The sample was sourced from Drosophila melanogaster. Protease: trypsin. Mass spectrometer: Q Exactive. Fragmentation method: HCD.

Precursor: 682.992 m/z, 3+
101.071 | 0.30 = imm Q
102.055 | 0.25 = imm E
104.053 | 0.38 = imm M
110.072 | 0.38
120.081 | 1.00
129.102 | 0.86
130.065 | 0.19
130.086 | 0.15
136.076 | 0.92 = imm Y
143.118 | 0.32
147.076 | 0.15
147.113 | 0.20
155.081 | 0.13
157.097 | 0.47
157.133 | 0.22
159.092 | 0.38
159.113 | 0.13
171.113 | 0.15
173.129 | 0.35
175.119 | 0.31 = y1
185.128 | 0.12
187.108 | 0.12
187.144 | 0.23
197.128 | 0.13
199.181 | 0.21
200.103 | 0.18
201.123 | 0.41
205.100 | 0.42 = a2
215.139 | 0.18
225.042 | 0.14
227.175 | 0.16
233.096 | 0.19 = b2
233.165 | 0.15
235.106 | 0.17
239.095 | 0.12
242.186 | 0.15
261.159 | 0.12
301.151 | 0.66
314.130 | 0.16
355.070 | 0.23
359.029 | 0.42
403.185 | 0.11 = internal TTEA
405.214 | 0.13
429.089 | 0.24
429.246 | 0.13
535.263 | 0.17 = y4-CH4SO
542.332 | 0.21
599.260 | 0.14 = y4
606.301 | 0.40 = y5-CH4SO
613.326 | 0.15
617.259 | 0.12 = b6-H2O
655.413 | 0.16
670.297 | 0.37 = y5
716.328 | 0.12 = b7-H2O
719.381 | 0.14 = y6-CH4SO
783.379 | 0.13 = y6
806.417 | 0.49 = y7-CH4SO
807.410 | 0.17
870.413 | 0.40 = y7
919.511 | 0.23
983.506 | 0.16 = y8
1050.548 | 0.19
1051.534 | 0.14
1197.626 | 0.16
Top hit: TMTTEAVAQMLSIAM[+15.9949]YNR (highly likely)
Modifications: oxidation on M15 | Elemental formula: C85H143N23O29S3 | Calculated monoisotopic mass: 2045.9584 Da | Protein: Proteasome subunit beta type-1 (Prosbeta6, P40304) | Protein positions: 102-119 | Order not shown by the fragments: T1-M2, T3-M10, M15-N17